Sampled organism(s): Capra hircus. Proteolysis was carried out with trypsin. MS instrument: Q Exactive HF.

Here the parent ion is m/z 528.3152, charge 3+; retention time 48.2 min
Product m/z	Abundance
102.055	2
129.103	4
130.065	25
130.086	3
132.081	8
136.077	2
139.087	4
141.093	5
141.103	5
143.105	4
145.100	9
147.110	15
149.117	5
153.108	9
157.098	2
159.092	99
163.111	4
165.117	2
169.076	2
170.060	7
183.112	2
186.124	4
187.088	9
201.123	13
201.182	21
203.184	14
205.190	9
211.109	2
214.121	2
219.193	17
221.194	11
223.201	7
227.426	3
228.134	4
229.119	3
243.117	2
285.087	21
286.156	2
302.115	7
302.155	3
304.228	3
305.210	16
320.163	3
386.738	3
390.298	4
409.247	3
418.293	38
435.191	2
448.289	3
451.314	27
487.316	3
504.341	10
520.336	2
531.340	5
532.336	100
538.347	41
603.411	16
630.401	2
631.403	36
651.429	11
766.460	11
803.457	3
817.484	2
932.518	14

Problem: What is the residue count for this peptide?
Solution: It has 8 residues.

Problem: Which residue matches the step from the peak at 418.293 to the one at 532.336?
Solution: They sit 114.043 apart, and that matches asparagine (N) (residue mass 114.043).

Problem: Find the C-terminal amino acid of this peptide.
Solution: Lysine, K.

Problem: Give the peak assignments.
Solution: 451.314 -> y1 | 538.347 -> y2 | 651.429 -> y3 | 766.460 -> y4 | 418.293 -> b1 | 532.336 -> b2 | 631.403 -> b3 | 817.484 -> b4 | 932.518 -> b5 | 520.336 -> y2-H2O | 390.298 -> a1 | 504.341 -> a2 | 603.411 -> a3 | 183.112 -> internal LS-H2O | 201.123 -> internal LS | 229.119 -> internal DL | 159.092 -> immonium W | 305.210 -> cleaved tag

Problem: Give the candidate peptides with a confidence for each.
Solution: (+304.21)-LNVWDLSK(+304.21)
Assignment confidence: confident

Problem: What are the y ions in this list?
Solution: y1, y2, y3 and y4.